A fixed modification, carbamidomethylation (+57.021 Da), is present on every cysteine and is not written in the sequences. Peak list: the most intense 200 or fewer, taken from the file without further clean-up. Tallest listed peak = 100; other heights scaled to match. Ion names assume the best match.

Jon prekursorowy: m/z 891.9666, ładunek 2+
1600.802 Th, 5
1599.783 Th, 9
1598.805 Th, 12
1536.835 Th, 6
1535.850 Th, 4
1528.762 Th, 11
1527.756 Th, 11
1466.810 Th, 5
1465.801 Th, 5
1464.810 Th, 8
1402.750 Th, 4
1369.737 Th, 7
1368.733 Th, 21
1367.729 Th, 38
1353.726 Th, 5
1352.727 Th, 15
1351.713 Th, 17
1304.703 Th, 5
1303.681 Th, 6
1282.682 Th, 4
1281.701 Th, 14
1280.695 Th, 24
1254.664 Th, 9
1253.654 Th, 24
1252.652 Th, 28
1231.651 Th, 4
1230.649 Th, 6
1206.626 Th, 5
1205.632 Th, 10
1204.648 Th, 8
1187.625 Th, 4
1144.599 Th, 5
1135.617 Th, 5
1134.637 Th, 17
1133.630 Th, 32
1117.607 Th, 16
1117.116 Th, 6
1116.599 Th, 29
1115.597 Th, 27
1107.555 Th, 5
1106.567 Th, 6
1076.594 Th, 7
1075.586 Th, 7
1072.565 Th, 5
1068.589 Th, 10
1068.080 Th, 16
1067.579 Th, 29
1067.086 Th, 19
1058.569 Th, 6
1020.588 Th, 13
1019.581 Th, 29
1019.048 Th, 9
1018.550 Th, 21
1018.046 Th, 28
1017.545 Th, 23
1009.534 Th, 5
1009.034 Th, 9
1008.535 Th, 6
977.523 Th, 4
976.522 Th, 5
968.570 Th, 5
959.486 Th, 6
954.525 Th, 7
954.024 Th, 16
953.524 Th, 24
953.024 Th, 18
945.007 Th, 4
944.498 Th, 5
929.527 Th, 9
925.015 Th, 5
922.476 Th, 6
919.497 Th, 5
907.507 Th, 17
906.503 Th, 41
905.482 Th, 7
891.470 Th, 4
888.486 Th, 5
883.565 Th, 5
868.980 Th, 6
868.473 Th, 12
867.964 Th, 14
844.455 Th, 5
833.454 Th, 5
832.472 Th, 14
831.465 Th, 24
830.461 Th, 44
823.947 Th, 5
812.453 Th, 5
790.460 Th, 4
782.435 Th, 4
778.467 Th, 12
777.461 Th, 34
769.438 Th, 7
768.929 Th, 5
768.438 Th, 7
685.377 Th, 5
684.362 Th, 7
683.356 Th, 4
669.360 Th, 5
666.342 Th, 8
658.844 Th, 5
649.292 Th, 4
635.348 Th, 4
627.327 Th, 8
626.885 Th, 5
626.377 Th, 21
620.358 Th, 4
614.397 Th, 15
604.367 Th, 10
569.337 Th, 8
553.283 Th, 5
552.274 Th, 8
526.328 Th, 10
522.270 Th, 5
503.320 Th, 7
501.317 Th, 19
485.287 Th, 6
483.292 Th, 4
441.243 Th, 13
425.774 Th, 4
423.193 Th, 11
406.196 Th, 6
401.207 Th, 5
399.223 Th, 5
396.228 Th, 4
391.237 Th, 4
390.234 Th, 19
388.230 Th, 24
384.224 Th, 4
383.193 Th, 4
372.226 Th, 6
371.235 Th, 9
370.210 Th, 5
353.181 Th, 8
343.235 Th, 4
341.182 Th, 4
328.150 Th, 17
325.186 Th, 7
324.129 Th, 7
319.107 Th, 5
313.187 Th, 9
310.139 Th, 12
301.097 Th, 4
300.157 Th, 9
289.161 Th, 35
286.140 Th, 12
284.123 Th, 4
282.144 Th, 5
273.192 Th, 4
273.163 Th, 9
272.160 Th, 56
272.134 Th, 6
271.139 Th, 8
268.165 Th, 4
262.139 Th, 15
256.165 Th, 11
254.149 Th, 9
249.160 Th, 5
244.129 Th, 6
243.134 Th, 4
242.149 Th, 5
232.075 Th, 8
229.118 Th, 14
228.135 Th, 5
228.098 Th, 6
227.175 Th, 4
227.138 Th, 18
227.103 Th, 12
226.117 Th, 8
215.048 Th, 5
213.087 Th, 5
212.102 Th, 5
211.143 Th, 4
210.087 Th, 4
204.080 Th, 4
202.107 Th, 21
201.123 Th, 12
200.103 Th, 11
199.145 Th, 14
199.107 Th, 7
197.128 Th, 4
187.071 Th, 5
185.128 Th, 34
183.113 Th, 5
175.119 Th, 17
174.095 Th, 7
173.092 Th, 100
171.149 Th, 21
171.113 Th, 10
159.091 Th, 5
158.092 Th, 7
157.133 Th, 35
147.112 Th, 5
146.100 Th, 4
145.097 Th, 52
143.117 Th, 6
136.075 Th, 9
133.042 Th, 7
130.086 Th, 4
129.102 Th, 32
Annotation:
- y1 +R, 175.119
- y3 +GG, 289.161
- y4 +V, 388.230
- y5 +L, 501.317
- y6 +L, 614.397
- y7 +Y, 777.461
- y8 +E, 906.503
- y9 +L, 1019.581
- y10 +N, 1133.630
- y11 +F, 1280.695
- y12 +S, 1367.729
- y13 +C, 1527.756
- y14 +A, 1598.805
- b2 +AI, 185.128
- b3 +A, 256.165
- y1-NH3, 158.092
- y3-NH3, 272.134
- y8-H2O, 888.486
- y10-NH3, 1116.599
- a2, 157.133
- internal-ACS-H2O, 301.097
- internal-ACS, 319.107
- internal-LEY, 406.196
- immonium C(cam), 133.042
- immonium Y, 136.075
- y7 13C, 778.467
- y8 13C, 907.507
- y9 13C, 1020.588
- y10-NH3 13C, 1117.607
- y10 13C, 1134.637
- y11 13C, 1281.701
- y12 13C, 1368.733
- y12 13C2, 1369.737
- y13 13C, 1528.762
ID: AIACSFNLEYLLVGGR
Posterior probability: 0.99
Competing matches: none found
Calculated mass: 1781.9134 Da
Matched intensity: 27%
Cleavages seen: 13 of 15
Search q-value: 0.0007
Protein match: N-methylhydantoinase (MSMEI_3878, I7GB01)
Protein's organism: Mycolicibacterium smegmatis
Observed mass: 1781.919 Da
Order taken from the database: A1-I2

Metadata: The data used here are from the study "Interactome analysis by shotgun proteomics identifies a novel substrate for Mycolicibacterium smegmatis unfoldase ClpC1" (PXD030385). The sample was sourced from Mycolicibacterium smegmatis MC2 155. The sample was digested using trypsin. Instrument | Q Exactive.